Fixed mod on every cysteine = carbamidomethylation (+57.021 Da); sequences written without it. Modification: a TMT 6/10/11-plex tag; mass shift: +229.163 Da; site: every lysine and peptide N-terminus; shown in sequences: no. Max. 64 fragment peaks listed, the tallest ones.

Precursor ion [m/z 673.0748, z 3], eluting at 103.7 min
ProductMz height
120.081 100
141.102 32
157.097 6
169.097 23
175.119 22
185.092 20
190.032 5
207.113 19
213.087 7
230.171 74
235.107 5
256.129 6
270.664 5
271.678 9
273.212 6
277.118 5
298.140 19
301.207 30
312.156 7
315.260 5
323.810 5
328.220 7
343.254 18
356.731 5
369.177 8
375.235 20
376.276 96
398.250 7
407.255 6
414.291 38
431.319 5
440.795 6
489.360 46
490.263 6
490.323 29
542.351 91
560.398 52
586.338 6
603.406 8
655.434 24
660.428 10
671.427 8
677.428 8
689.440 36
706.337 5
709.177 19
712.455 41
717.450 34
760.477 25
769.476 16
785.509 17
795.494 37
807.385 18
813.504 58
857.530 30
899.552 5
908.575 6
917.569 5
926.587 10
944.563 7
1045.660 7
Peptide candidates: {"ALQLGTLFSPAEALK": "99%"}
Calculated mass: 2016.2025 Da
Bond coverage: 14 of 14
From protein: Enoyl-CoA delta isomerase 1, mitochondrial (Eci1, P42125)
Neutral mass: 2016.203 Da
Residues the ladder does not order: none
Identified fragments: imm F (120.08), internal PA-CO (141.10), internal SP-CO (157.10), internal PA (169.10), internal SP (185.09), internal FS-CO (207.11), intact tag (230.17), internal FS (235.11), internal SPA (256.13), a1+ (273.21), internal PAE (298.14), b1+ (301.21), internal PAEA (369.18), y1+ (376.28), b2+ (414.29), y2+ (489.36), b3+ (542.35), y3+ (560.40), b4+ (655.43), y4-H2O+ (671.43), y4+ (689.44), b5+ (712.46), y5+ (760.48), a6+ (785.51), b6-H2O+ (795.49), b6+ (813.50), y6+ (857.53), b7-H2O+ (908.58), b7+ (926.59), y7+ (944.56)

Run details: Source species: Mus musculus. Sample details: material: liver. The peptides result from digestion with trypsin. Recorded on Q Exactive HF.